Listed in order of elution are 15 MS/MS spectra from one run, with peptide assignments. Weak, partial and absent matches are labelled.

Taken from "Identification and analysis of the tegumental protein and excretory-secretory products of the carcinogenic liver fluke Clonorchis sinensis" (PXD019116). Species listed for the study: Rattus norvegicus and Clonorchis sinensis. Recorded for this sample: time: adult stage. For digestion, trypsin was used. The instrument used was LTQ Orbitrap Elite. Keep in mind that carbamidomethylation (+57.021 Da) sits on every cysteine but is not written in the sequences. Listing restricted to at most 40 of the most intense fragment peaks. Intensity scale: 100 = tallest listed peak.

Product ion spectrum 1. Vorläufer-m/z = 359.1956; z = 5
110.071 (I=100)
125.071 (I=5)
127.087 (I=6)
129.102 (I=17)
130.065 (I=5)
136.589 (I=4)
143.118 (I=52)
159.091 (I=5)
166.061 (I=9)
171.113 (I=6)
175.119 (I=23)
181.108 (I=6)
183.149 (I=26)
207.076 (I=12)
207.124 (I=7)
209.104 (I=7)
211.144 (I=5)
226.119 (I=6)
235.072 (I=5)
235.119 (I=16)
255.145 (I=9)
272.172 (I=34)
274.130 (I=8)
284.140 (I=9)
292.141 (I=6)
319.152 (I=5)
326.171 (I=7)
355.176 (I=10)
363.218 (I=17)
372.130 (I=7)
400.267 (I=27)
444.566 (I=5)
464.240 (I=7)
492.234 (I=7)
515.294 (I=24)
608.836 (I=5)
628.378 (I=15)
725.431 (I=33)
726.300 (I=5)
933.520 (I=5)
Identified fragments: 110.071: H immonium, 143.118: a2, 272.172: y2, 725.431: y6, 400.267: y3, 183.149: int PI-CO, 515.294: y4, 175.119: y1, 363.218: y6^2+, 235.119: int PH, 628.378: y5, 355.176: int PWA, 255.145: y2-NH3, 284.140: int PW, 207.124: int PH-CO, 326.171: int PID, 492.234: int HPWA, 209.104: int AH, 171.113: b2, 292.141: int GPH, 181.108: int AH-CO, 159.091: W immonium, 608.836: y10^2+, 211.144: int PI, 933.520: y8, 136.589: y2^2+
Top hit: AVNGPHPWAHPIDKPR
Chance of being right: 99%

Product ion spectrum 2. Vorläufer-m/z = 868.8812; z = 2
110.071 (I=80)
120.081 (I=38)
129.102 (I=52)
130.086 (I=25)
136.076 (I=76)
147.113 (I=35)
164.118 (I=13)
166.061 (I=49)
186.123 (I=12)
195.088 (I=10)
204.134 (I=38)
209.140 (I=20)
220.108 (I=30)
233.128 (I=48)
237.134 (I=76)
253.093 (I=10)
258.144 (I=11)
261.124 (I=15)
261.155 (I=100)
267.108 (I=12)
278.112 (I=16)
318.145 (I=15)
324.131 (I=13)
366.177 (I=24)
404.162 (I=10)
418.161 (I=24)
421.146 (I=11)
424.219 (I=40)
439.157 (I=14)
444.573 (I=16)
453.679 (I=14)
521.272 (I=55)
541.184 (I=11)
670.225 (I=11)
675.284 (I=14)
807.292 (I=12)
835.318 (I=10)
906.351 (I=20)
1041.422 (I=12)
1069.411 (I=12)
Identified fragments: 261.155: y3, 110.071: H immonium, 136.076: Y immonium, 237.134: b2, 521.272: y5, 129.102: y1-H2O, 233.128: int PY-CO, 424.219: y4, 204.134: y2, 120.081: F immonium, 147.113: y1, 130.086: y1-NH3, 418.161: b7^2+, 366.177: b3, 906.351: b8, 209.140: a2, 278.112: int YGG, 318.145: int PYG, 261.124: int PY, 439.157: int EGHD, 453.679: b8^2+, 675.284: b6, 324.131: int HEG, 1069.411: b9, 267.108: int HE, 186.123: y2-H2O, 1041.422: a9, 835.318: b7, 195.088: int GH, 253.093: int HD
Top hit: VHEGHDCAYFPYGGK
Chance of being right: 99%

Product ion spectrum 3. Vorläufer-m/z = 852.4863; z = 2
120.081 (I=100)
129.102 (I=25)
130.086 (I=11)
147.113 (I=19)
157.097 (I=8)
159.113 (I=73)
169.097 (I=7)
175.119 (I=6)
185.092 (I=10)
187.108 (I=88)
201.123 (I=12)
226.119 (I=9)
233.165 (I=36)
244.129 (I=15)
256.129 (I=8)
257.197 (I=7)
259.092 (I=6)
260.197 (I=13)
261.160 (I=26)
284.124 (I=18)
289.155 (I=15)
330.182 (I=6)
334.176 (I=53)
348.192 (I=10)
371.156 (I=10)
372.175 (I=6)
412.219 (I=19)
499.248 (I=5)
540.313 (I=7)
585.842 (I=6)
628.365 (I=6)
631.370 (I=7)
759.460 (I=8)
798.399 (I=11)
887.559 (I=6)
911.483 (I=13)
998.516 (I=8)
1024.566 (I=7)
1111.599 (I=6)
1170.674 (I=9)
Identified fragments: 120.081: F immonium, 187.108: b2, 159.113: a2, 334.176: b3, 233.165: int FL-CO, 261.160: int FL, 129.102: y1-H2O, 412.219: int PADK, 147.113: y1, 284.124: int PAD, 244.129: int DK, 260.197: y2, 201.123: int LS, 130.086: y1-NH3, 371.156: int SPAD, 348.192: int FLS, 185.092: int SP, 1170.674: y10, 256.129: int SPA, 759.460: y6, 157.097: int SP-CO, 631.370: y5, 169.097: b2-H2O, 540.313: int PADKK, 257.197: int KK, 330.182: int FLS-H2O, 585.842: y10^2+, 887.559: y7, 259.092: int EE, 372.175: int EEL
Top hit: SVFLSPADKKEELLK
Chance of being right: 99%

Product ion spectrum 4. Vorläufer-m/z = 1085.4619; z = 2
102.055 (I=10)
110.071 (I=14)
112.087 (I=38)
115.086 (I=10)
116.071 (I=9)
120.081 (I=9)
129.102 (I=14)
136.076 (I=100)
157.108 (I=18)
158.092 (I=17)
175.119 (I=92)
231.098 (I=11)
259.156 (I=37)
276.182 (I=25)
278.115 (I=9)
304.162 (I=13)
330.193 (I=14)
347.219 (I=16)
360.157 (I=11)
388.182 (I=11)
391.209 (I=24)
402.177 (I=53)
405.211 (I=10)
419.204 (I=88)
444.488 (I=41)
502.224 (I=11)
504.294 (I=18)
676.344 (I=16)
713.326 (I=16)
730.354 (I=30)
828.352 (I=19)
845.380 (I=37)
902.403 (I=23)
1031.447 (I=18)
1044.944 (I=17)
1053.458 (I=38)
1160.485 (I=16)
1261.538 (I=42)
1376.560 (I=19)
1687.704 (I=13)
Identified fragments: 136.076: Y immonium, 175.119: y1, 419.204: b3, 402.177: b3-NH3, 1261.538: y10, 112.087: R-NH3 immonium, 1053.458: p-CH4SO^2+, 845.380: y6, 730.354: b6-CH4SO, 276.182: a2, 391.209: a3, 902.403: y7, 828.352: y6-NH3, 1376.560: y11, 157.108: y1-H2O, 1031.447: y8, 158.092: y1-NH3, 1160.485: y9, 304.162: y2, 1687.704: y14-CH4SO, 502.224: y4-NH3, 231.098: int TE, 388.182: y3-NH3, 405.211: y3, 102.055: E immonium, 278.115: int YN, 120.081: F immonium
Top hit: RFDLM(ox)DDTEEGYYNTER
Chance of being right: 99%

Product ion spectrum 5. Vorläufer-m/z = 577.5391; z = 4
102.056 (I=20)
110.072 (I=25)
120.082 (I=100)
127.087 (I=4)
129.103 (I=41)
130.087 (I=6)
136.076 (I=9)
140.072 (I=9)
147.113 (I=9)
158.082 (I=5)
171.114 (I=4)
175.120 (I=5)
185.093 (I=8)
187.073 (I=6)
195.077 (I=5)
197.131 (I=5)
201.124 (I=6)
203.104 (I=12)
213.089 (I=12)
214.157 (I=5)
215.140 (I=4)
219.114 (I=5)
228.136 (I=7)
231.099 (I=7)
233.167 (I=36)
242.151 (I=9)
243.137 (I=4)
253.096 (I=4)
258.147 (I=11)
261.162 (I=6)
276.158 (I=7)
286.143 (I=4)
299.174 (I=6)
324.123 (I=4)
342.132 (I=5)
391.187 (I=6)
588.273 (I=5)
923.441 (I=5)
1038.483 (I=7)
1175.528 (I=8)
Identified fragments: 120.082: F immonium, 129.103: y1-H2O, 233.167: a2, 110.072: H immonium, 102.056: E immonium, 213.089: int ET-H2O, 203.104: int ET-CO, 258.147: y2-H2O, 147.113: y1, 1175.528: y10, 1038.483: y9, 231.099: int ET, 276.158: y2, 130.087: y1-NH3, 187.073: int DA, 261.162: b2, 391.187: y3, 923.441: y8, 588.273: y10^2+, 171.114: int AV, 243.137: int IE, 286.143: int VDA, 215.140: int IE-CO, 253.096: int HD
Top hit: FIETEVDAVKHDAEGKFDEK
Chance of being right: 90%

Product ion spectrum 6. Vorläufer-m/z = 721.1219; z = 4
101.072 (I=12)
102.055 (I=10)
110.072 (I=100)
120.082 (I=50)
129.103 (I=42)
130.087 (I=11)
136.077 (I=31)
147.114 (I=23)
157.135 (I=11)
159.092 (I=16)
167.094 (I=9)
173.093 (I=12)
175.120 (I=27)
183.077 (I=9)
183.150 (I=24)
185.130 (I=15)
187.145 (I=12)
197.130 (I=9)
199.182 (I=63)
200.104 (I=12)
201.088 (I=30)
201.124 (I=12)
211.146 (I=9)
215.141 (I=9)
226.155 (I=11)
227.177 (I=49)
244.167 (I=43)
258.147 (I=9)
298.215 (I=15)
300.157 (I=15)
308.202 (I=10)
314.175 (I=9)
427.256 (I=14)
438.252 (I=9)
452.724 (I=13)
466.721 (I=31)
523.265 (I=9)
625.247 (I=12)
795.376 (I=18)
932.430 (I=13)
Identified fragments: 110.072: H immonium, 199.182: a2, 227.177: b2, 244.167: y2, 129.103: y1-H2O, 147.114: y1, 298.215: b3, 300.157: int AEV, 427.256: b4, 625.247: int PCTEH, 130.087: y1-NH3, 226.155: y2-H2O, 308.202: int PPI, 102.055: E immonium, 438.252: y4, 314.175: int IAE
Top hit: LIAEVPPIPCTEHIVSCDGGGGALGHPK
Chance of being right: 60%

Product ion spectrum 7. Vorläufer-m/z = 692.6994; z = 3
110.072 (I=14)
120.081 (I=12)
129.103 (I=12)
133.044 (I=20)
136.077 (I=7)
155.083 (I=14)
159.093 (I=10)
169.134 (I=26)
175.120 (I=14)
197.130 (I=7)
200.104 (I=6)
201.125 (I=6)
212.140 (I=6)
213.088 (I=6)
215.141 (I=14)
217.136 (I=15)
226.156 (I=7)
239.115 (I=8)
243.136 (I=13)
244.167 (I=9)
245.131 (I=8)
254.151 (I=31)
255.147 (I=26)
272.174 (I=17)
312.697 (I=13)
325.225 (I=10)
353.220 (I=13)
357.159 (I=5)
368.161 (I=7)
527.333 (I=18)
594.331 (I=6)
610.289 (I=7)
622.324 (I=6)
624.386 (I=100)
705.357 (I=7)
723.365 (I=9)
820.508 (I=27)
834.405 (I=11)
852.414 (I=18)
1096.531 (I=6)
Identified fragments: 624.386: y6, 254.151: int VPG, 820.508: y8, 255.147: y2-NH3, 169.134: int PV-CO, 133.044: C(cam) immonium, 527.333: y5, 852.414: b7, 272.174: y2, 217.136: int PF-CO, 175.120: y1, 215.141: a2, 110.072: H immonium, 155.083: int PG, 243.136: b2, 312.697: y6^2+, 353.220: int VPGV, 120.081: F immonium, 834.405: b7-H2O, 723.365: b6, 245.131: int PF, 239.115: int HT, 705.357: b6-H2O, 368.161: int EHT, 197.130: int PV, 594.331: a5, 1096.531: b9, 622.324: b5, 357.159: int CPV
Top hit: LELEHTEPFCPVPGVVPR
Chance of being right: 99%

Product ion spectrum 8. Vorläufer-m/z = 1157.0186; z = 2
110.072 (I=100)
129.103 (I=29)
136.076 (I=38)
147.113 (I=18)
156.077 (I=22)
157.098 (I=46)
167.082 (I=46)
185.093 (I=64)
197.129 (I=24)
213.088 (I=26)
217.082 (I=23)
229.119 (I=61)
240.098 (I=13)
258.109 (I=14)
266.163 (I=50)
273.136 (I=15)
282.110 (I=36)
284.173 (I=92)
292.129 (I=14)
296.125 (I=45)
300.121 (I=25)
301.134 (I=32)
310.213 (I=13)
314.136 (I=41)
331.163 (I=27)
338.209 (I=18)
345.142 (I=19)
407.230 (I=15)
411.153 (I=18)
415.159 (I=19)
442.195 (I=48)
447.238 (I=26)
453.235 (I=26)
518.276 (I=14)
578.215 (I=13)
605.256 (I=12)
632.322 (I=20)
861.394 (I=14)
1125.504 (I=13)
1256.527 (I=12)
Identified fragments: 110.072: H immonium, 284.173: y2, 266.163: y2-H2O, 442.195: int PSEQ, 296.125: int PSE-H2O, 314.136: int PSE, 136.076: Y immonium, 282.110: int DPS-H2O, 129.103: y1-H2O, 447.238: y3, 453.235: b4, 300.121: int DPS, 197.129: a2, 632.322: y5, 345.142: int SEQ, 415.159: int NDNA, 338.209: b3, 147.113: y1, 518.276: y4, 861.394: y7, 1125.504: y9, 310.213: a3, 1256.527: y10, 605.256: int PSEQY
Top hit: (pyro)-QIIDPSEQYMTYNDNAYHK
Chance of being right: 99%

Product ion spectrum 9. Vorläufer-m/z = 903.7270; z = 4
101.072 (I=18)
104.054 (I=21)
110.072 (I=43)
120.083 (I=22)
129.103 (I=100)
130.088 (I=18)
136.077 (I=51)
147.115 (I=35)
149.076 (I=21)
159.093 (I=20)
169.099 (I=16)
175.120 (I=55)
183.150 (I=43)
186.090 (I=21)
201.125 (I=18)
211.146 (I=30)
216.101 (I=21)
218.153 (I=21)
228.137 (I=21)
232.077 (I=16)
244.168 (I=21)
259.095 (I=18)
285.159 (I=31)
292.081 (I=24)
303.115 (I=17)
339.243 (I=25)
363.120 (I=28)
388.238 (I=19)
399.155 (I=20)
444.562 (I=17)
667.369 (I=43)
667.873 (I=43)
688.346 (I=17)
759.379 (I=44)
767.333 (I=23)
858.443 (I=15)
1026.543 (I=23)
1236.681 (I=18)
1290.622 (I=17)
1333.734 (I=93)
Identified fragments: 1333.734: y14, 175.120: y1, 136.077: Y immonium, 759.379: y8, 183.150: int PI-CO, 667.873: y14^2+ 13C, 667.369: y14^2+, 110.072: H immonium, 285.159: int VQG, 211.146: int PI, 363.120: b3, 339.243: int PIK, 292.081: b2, 1026.543: y11, 767.333: b7, 104.054: M immonium, 216.101: int NT, 186.090: int QG, 228.137: int IN, 388.238: y4, 1236.681: y13, 201.125: int TV, 101.072: Q immonium, 303.115: int CAA, 688.346: y7, 169.099: int AP, 232.077: int CA, 858.443: y9
Top hit: MCAAPVHPSDINTVQGVYPIKPPLPAVAGNEGVGR
Chance of being right: 90%

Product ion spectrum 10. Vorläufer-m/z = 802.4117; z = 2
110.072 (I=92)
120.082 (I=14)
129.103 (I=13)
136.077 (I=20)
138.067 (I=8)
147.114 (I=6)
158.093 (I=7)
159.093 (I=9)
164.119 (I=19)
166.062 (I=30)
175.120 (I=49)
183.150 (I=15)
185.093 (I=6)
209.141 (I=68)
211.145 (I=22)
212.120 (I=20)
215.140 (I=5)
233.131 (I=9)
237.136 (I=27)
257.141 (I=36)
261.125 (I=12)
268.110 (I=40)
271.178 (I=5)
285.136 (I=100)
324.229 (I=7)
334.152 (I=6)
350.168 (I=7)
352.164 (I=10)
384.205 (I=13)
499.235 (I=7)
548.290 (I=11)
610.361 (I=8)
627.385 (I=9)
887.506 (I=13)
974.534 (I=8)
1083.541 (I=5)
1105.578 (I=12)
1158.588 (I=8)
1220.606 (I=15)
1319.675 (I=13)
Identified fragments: 285.136: b2, 110.072: H immonium, 209.141: int HV-CO, 175.120: y1, 257.141: a2, 237.136: int HV, 211.145: int PL, 136.077: Y immonium, 1220.606: y10, 183.150: int PL-CO, 120.082: F immonium, 384.205: b3, 887.506: y7, 1319.675: y11, 1105.578: y9, 261.125: int PY, 352.164: int HVD, 627.385: y5, 233.131: int PY-CO, 974.534: y8, 610.361: y5-NH3, 324.229: int PLI, 499.235: b4, 158.093: y1-NH3, 185.093: int SP
Top hit: FHVDMSPYPLIER
Chance of being right: 99%

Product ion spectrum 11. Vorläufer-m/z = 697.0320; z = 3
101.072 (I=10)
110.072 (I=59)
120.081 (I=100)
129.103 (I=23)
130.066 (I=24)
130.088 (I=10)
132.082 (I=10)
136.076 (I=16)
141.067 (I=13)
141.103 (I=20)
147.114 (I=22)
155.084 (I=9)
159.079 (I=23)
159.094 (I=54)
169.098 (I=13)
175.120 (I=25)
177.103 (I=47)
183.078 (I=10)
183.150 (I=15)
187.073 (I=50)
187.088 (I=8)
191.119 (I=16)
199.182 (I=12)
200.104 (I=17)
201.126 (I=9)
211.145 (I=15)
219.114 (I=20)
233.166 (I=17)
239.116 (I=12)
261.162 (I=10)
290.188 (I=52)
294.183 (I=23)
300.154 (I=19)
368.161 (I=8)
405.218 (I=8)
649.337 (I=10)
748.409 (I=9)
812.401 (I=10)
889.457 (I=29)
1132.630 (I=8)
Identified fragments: 120.081: F immonium, 110.072: H immonium, 159.094: W immonium, 187.073: b2, 294.183: y2, 129.103: y1-H2O, 159.079: a2, 147.114: y1, 141.103: int AP-CO, 300.154: b3, 136.076: Y immonium, 183.150: int PL-CO, 211.145: int PL, 169.098: int AP, 239.116: int TH, 101.072: Q immonium, 130.088: y1-NH3, 405.218: y3-NH3
Top hit: GEILWAPLTHEAYWQFK
Chance of being right: 90%

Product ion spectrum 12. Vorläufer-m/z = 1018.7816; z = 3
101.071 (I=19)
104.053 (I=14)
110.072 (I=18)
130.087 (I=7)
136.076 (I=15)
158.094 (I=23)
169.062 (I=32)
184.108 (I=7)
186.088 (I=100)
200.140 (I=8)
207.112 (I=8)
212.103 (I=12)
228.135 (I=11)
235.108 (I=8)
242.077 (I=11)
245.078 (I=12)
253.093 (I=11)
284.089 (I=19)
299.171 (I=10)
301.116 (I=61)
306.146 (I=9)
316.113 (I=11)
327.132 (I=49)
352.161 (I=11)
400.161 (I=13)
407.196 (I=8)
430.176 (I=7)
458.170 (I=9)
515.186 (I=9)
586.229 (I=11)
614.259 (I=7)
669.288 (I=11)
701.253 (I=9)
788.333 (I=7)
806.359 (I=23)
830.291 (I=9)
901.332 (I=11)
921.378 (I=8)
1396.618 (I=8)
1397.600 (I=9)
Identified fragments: 186.088: b2, 301.116: b3, 327.132: int PND, 169.062: b2-NH3, 158.094: a2, 806.359: y6, 101.071: Q immonium, 284.089: b3-NH3, 110.072: H immonium, 136.076: Y immonium, 104.053: M immonium, 400.161: int DHF, 245.078: int DE, 212.103: int PN, 352.161: int VDH, 586.229: int PNDMQ, 228.135: int VQ, 669.288: y5, 316.113: int DEA, 253.093: int DH, 299.171: int AVQ, 515.186: int DHFD, 306.146: int AAY, 701.253: int PNDMQD, 458.170: int DMPN, 921.378: y7, 1396.618: y12, 200.140: int VQ-CO, 407.196: y3, 235.108: int AY, 207.112: int AY-CO, 184.108: int PN-CO, 788.333: y6-H2O, 130.087: y1-NH3
Top hit: NADMPNDMQDEAVQVAAYAVDHFDMEK
Chance of being right: 90%

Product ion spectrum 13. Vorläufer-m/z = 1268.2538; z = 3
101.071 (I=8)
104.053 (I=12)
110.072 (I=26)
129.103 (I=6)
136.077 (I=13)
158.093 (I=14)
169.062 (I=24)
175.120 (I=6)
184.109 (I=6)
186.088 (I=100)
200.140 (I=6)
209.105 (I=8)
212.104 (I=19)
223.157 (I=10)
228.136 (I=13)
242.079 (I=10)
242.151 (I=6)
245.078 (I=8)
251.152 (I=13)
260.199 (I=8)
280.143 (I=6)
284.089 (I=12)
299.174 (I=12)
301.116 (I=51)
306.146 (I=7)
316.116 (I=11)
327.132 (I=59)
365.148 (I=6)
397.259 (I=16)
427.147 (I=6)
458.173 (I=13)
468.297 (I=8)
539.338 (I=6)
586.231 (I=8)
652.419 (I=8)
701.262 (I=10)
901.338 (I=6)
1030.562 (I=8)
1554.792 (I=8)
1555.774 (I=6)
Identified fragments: 186.088: b2, 327.132: int PND, 301.116: b3, 110.072: H immonium, 169.062: b2-NH3, 212.104: int PN, 397.259: y3, 158.093: a2, 458.173: int DMPN, 228.136: int VQ, 251.152: int HL, 136.077: Y immonium, 299.174: int AVQ, 104.053: M immonium, 284.089: b3-NH3, 316.116: int DEA, 223.157: int HL-CO, 701.262: int PNDMQD, 468.297: y4, 260.199: y2, 209.105: int AH, 101.071: Q immonium, 1554.792: y13, 652.419: y6, 245.078: int DE, 586.231: int PNDMQ, 306.146: int AAY, 129.103: y1-H2O, 200.140: int VQ-CO, 539.338: y5, 280.143: int AAH, 242.151: int VAA, 184.109: int PN-CO
Top hit: NADMPNDMQDEAVQVAAYAVDHFDMEKDIAAHLK
Chance of being right: 60%

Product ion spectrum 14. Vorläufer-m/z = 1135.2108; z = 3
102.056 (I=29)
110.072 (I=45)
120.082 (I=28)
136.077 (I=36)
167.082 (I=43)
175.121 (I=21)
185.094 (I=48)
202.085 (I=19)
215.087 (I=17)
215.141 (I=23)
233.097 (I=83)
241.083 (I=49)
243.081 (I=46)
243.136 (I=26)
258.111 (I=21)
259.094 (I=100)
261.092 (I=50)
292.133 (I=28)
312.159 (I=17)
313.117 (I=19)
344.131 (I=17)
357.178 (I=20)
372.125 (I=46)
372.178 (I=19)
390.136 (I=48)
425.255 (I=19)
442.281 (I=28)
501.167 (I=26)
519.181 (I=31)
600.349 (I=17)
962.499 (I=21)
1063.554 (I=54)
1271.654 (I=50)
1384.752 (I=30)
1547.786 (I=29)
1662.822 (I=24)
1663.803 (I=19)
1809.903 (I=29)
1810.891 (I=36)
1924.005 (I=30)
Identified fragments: 259.094: int EE, 233.097: a2, 1063.554: y10, 261.092: b2, 1271.654: y12, 241.083: int EE-H2O, 390.136: b3, 243.081: b2-H2O, 372.125: b3-H2O, 110.072: H immonium, 136.077: Y immonium, 1810.891: y16 13C, 519.181: b4, 1384.752: y13, 1809.903: y16, 102.056: a1, 1547.786: y14, 442.281: y4, 292.133: int YQ, 120.082: F immonium, 243.136: int EI, 501.167: b4-H2O, 1662.822: y15, 215.141: int EI-CO, 175.121: y1, 962.499: y9, 258.111: int QE, 357.178: int QEV, 202.085: int SN, 425.255: y4-NH3, 372.178: int EEI, 600.349: y6
Top hit: EMEEIESNYQEVIFDYLHATAYQGTPLGR
Chance of being right: 90%

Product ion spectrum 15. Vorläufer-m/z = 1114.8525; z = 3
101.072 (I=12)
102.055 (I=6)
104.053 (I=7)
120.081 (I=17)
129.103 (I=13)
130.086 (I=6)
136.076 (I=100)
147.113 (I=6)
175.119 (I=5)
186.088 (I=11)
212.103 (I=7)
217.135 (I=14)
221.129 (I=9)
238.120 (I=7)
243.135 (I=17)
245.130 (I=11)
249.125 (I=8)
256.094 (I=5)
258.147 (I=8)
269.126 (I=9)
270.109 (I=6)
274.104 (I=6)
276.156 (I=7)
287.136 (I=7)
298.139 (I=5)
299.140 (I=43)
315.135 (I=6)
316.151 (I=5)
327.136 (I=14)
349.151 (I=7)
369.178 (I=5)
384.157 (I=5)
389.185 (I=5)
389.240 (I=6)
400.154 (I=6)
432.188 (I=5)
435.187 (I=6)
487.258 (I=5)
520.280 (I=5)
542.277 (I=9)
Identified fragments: 136.076: Y immonium, 299.140: a2, 120.081: F immonium, 243.135: int LE, 327.136: b2, 129.103: y1-H2O, 101.072: Q immonium, 186.088: int GQ, 221.129: int TF-CO, 269.126: int GQT-H2O, 249.125: int TF, 258.147: y2-H2O, 276.156: y2, 349.151: int YGQ, 287.136: int GQT, 104.053: M immonium, 147.113: y1, 389.240: y3, 102.055: E immonium, 435.187: int TFAD, 274.104: int ADS, 130.086: y1-NH3, 316.151: int DSI, 520.280: y4, 298.139: int DSI-H2O, 384.157: b3, 256.094: int ADS-H2O, 389.185: int M(ox)LQ
Top hit: YYGQTFADSILEM(ox)LQCASDDGKLEAMLEK
Chance of being right: 55%